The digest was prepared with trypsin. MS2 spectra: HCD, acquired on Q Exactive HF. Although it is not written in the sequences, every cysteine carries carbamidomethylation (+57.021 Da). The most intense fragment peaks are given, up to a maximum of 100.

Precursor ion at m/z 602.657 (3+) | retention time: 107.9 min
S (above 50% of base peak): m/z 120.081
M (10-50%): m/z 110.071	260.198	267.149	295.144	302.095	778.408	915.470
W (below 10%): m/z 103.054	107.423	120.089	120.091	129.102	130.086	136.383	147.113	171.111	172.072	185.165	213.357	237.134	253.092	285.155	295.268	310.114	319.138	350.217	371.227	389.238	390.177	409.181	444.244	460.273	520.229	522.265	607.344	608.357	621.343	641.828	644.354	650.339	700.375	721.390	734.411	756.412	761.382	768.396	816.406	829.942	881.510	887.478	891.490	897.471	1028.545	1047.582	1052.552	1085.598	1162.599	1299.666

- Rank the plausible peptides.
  {"FFLVHN[+0.9840]GVIGNFAELK": "99%"}

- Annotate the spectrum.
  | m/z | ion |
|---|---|
| 120.081 | F immonium |
| 267.149 | a2 |
| 778.408 | y7 |
| 915.470 | b8 |
| 260.198 | y2 |
| 295.144 | b2 |
| 110.071 | H immonium |
| 650.339 | y12^2 |
| 816.406 | b7 |
| 607.344 | y5 |
| 721.390 | y6 |
| 891.490 | y8 |
| 460.273 | y4 |
| 409.181 | int. VHN[+0.9840]G |
| 350.217 | int. LVH |
| 389.238 | y3 |
| 147.113 | y1 |
| 1162.599 | y11 |
| 756.412 | y14^2 |
| 371.227 | y3-18 |
| 129.102 | y1-18 |
| 1047.582 | y10 |
| 237.134 | int. VH |
| 887.478 | a8 |
| 644.354 | b5 |
| 829.942 | y15^2 |
| 897.471 | b8-18 |
| 130.086 | y1-17 |
| 253.092 | int. HN[+0.9840] |
| 761.382 | y7-17 |
| 285.155 | int. IGN |
| 172.072 | int. GN |
| 319.138 | int. GNF |
| 1028.545 | b9 |
| 1299.666 | y12 |
| 390.177 | int. GNFA |
| 641.828 | y12-17^2 |
| 171.111 | int. IG |
| 310.114 | int. HN[+0.9840]G |